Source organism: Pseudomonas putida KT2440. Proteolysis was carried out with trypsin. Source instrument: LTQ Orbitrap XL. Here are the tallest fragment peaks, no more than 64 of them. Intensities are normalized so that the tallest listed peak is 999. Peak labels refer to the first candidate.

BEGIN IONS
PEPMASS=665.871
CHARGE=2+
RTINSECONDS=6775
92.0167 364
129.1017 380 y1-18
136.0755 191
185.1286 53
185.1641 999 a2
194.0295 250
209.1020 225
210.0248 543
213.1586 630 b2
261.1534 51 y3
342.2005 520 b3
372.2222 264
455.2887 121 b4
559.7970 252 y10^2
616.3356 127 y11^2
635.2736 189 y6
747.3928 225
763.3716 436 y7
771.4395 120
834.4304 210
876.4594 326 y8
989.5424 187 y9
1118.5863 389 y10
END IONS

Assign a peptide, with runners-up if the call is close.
{"VIELIKNEMGGK": "99%"}

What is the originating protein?
Enoyl-[acyl-carrier-protein] reductase [NADH] (fabV, Q88E33), residues 122 to 133.

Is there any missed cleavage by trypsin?
It contains 1, located after K6.